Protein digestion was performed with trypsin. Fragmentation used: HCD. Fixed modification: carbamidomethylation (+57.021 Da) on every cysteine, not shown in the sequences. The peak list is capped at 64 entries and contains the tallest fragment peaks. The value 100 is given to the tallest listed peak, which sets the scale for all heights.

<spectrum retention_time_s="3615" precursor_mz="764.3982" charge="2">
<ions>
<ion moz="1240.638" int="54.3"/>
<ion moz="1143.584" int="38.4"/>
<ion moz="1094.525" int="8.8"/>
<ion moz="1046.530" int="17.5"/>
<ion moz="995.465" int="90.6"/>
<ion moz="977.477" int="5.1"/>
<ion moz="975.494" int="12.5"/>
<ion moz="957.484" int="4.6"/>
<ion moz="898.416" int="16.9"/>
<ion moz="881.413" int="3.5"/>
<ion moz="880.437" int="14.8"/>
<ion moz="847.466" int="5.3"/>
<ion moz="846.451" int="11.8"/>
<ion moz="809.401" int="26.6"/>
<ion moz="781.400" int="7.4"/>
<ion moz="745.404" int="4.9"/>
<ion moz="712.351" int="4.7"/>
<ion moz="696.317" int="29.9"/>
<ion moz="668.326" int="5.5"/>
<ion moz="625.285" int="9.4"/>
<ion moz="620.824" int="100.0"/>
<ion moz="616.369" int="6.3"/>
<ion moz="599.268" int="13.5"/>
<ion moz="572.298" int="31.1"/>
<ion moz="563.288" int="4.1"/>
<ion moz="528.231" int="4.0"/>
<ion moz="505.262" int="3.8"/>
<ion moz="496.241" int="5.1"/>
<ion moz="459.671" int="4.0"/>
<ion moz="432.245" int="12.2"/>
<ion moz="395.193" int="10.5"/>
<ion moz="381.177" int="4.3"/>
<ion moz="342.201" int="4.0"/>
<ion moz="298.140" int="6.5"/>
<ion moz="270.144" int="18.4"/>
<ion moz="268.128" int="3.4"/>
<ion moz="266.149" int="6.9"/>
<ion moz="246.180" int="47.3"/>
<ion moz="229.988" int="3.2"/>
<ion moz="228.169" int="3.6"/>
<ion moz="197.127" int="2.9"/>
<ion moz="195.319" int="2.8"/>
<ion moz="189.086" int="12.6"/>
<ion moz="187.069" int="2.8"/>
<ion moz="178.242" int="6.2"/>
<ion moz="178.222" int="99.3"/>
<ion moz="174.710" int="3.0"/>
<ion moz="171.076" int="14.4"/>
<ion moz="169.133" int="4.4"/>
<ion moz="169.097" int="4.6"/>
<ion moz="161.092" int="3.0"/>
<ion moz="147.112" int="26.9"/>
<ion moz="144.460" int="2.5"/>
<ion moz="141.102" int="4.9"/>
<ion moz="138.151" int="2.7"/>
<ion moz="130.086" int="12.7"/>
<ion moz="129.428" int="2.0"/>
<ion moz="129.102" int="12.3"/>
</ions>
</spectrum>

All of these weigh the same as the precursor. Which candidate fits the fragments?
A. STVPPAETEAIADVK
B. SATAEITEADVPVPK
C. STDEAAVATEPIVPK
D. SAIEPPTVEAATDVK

A, sequence STVPPAETEAIADVK.

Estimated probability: 0.99
What each peak is: {"y1-H2O": 129.102, "y1-NH3": 130.086, "internal-PA-CO": 141.102, "y1": 147.112, "a2": 161.092, "internal-PA": 169.097, "internal-VP-CO": 169.133, "b2-H2O": 171.076, "internal-AD": 187.069, "b2": 189.086, "internal-VP": 197.127, "y2-H2O": 228.169, "y2": 246.180, "internal-PPA": 266.149, "b3-H2O": 270.144, "internal-PAE": 298.140, "internal-PPAE": 395.193, "y4": 432.245, "internal-PPAET": 496.241, "internal-PAETE": 528.231, "y11-H2O²⁺": 563.288, "y11²⁺": 572.298, "internal-PAETEA": 599.268, "y6": 616.369, "y12²⁺": 620.824, "internal-PPAETE": 625.285, "y7": 745.404, "y8": 846.451, "y9-H2O": 957.484, "y9": 975.494, "y10": 1046.530, "y11": 1143.584, "y12": 1240.638}